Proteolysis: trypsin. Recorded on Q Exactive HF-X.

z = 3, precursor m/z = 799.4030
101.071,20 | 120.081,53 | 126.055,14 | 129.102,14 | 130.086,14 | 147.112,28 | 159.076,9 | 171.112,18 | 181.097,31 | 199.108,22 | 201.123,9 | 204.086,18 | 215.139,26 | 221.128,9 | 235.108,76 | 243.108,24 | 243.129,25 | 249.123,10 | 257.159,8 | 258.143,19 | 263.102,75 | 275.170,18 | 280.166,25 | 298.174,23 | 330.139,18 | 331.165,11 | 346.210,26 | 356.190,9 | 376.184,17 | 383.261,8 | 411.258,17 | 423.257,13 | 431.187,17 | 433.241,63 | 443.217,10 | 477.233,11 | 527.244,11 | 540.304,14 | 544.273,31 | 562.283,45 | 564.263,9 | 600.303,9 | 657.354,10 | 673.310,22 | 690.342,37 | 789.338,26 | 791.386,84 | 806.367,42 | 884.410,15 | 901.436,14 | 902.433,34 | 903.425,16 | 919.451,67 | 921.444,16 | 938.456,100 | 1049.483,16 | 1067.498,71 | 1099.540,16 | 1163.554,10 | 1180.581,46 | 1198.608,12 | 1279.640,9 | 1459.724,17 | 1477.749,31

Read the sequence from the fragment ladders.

At charge 3+, a precursor m/z of 799.4030 gives a neutral mass of 2395.187 Da.

y ions read from the C-terminal end; the starting point is water plus a proton (19.018):
y1 147.112: +128.094 = K
y2 275.170: +128.058 = Q
y3 346.210: +71.040 = A
y4 433.241: +87.031 = S
y5 562.283: +129.042 = E
y6 690.342: +128.059 = Q
y7 791.386: +101.044 = T
y8 938.456: +147.070 = F
y9 1067.498: +129.042 = E
y10 1180.581: +113.083 = L/I
y11 1279.640: +99.059 = V
y13 1477.749: +198.109 = maybe P + T; order not shown
Taking the last y ion from MH+ leaves 918.45 = a gap of unknown composition

Reading the b ions from the N-terminus, with a proton (1.007) as the start:
b2 263.102: +262.095 = maybe D + F, or M + M; order not shown
b3 376.184: +113.082 = L/I
b4 477.233: +101.049 = T
b5 564.263: +87.030 = S
b7 806.367: +242.104 = maybe N + Q; order not shown
b8 919.451: +113.084 = L/I

Together the steps give [262.095]LTS[242.104]L[198.109]VLEFTQESAQK, with each open stretch written as its mass. I and L are not distinguished.

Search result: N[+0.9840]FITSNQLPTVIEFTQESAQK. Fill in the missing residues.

- N[+0.9840]F: calculated 262.095, observed 262.095
- NQ: calculated 242.102, observed 242.104
- PT: calculated 198.100, observed 198.109
The whole peptide comes to 2395.191 Da, against 2395.187 measured.

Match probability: 0.99
Peak assignments:
101.071,Q immonium
120.081,F immonium
129.102,y1-H2O
130.086,y1-NH3
147.112,y1
159.076,int. SA
171.112,int. PT-CO
181.097,int. PT-H2O
199.108,int. PT
201.123,int. TV
215.139,int. IT
221.128,int. FT-CO
235.108,a2
243.108,int. NQ
249.123,int. FT
257.159,y2-H2O
258.143,y2-NH3
263.102,b2
275.170,y2
280.166,int. PTV-H2O
298.174,int. PTV
330.139,int. SNQ
346.210,y3
356.190,int. NQL
376.184,b3
411.258,int. LPTV
431.187,int. TSNQ
433.241,y4
477.233,b4
540.304,int. PTVIE
544.273,y5-H2O
562.283,y5
564.263,b5
673.310,y6-NH3
690.342,y6
789.338,b7-NH3
791.386,y7
806.367,b7
901.436,b8-H2O
919.451,b8
938.456,y8
1049.483,y9-H2O
1067.498,y9
1099.540,b10-H2O
1163.554,y10-NH3
1180.581,y10
1198.608,b11-H2O
1279.640,y11
1477.749,y13